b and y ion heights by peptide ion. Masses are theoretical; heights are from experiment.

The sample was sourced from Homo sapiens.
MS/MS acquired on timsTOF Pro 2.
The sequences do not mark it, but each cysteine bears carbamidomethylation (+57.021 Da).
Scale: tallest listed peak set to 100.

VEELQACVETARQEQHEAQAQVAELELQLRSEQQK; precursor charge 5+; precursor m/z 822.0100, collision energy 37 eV
229.12 | 41 b2
358.16 | 53 b3
471.24 | 36 b4
532.27 | 46 y4
565.32 | 71 y9++
599.30 | 50 b5
619.30 | 33 y5
670.34 | 25 b6
686.38 | 40 y11++
693.84 | 40 b12++
750.90 | 50 y12++
775.41 | 10 y6
786.42 | 47 y13++
822.39 | 32 b14++
835.96 | 48 y14++
899.99 | 30 y15++
935.51 | 100 y16++
999.53 | 27 y17++
1016.55 | 30 y8
1035.05 | 55 y18++
1168.10 | 46 y20++
1218.56 | 35 b21++
1258.68 | 35 y10
1368.14 | 36 b24++

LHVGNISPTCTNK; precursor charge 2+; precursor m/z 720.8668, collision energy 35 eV
251.15 | 69 b2
350.22 | 75 b3
362.20 | 35 y3
407.24 | 32 b4
522.23 | 30 y4
634.37 | 38 b6
720.33 | 80 y6
721.40 | 44 b7
807.37 | 77 y7
919.50 | 41 b9
920.45 | 44 y8
1034.49 | 31 y9
1079.53 | 28 b10
1091.52 | 100 y10
1190.58 | 61 y11

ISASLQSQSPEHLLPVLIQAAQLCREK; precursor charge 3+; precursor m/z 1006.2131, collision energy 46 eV
272.16 | 92 b3
359.19 | 63 b4
432.26 | 71 y3
472.28 | 51 b5
488.26 | 38 y8++
552.28 | 68 y9++
592.29 | 50 y4
600.34 | 58 b6
665.37 | 70 y11++
687.37 | 56 b7
689.85 | 81 b13++
763.43 | 100 y13++
815.43 | 46 b8
819.97 | 48 y14++
833.43 | 57 y6
844.45 | 84 b16++
901.00 | 60 b17++
902.46 | 31 b9
904.47 | 71 y7
945.04 | 56 y16++
957.54 | 98 b18++
975.50 | 35 y8
1009.56 | 39 y17++
1058.09 | 32 y18++
1092.60 | 42 b21++
1101.61 | 43 y19++
1103.56 | 81 y9
1165.64 | 52 y20++
1209.15 | 63 y21++
1216.65 | 54 y10
1265.61 | 23 b12
1273.18 | 89 y22++
1293.19 | 97 b24++
1329.72 | 70 y23++
1329.73 | 72 y11
1373.24 | 66 y24++
1525.85 | 51 y13

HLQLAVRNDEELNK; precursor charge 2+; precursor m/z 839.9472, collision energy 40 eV
251.15 | 100 b2
379.21 | 76 b3
492.29 | 67 b4
503.28 | 85 y4
563.33 | 67 b5
632.32 | 44 y5
662.40 | 50 b6
1047.57 | 65 b9
1116.56 | 35 y9
1187.60 | 78 y10
1300.69 | 28 y11
1418.74 | 46 b12

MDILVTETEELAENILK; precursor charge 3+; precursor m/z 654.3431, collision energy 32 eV
473.24 | 55 b4
487.32 | 79 y4
572.31 | 81 b5
616.37 | 100 y5
673.36 | 57 b6
687.40 | 90 y6
800.49 | 90 y7
903.45 | 64 b8
929.53 | 59 y8
1032.49 | 64 b9
1058.57 | 63 y9
1159.62 | 45 y10
1389.71 | 18 y12

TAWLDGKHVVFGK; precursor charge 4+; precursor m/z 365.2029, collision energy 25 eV
351.20 | 100 y3
436.26 | 47 y8++
450.27 | 89 y4
493.77 | 81 y9++
549.34 | 65 y5
686.40 | 32 y6
814.49 | 7 y7
871.51 | 29 y8
986.54 | 55 y9
1099.63 | 13 y10

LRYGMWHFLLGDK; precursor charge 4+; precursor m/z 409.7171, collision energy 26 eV
319.16 | 68 y3
432.25 | 73 y4
472.73 | 100 b7++
490.28 | 55 b4
508.27 | 77 y8++
545.33 | 66 y5
621.32 | 33 b5
692.40 | 33 y6
807.40 | 42 b6

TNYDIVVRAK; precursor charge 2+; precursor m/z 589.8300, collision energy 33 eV
374.25 | 44 y3
379.16 | 64 b3
473.32 | 42 y4
494.19 | 39 b4
572.39 | 100 y5
607.27 | 38 b5
685.47 | 84 y6
800.50 | 94 y7
961.51 | 44 b8
963.56 | 53 y8
1077.61 | 22 y9

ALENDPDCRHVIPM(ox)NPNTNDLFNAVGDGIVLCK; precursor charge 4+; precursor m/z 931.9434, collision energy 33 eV
307.14 | 27 y2
420.23 | 67 y3
480.76 | 74 y9++
519.30 | 80 y4
573.30 | 63 y11++
640.29 | 67 b6
646.84 | 60 y12++
654.29 | 41 b11++
689.40 | 43 y6
703.38 | 50 y13++
710.84 | 83 b12++
755.32 | 60 b7
759.36 | 73 b13++
760.89 | 51 y14++
804.43 | 53 y7
861.45 | 96 y8
960.52 | 72 y9
973.99 | 40 y18++
1031.56 | 46 y10
1045.97 | 44 b18++
1102.99 | 57 b19++
1145.60 | 48 y11
1160.51 | 41 b20++
1217.05 | 62 b21++
1290.58 | 100 b22++
1292.67 | 13 y12
1383.12 | 69 b24++
1634.82 | 24 y15

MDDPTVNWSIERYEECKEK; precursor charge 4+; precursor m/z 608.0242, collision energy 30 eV
362.10 | 26 b3
404.25 | 43 y3
560.20 | 29 b5
564.28 | 41 y4
635.79 | 77 y9++
659.27 | 51 b6
692.33 | 76 y10++
693.32 | 66 y5
735.85 | 60 y11++
773.31 | 40 b7
828.89 | 100 y12++
885.91 | 40 y13++
935.44 | 34 y14++
959.39 | 30 b8
985.97 | 41 y15++
1470.69 | 33 y11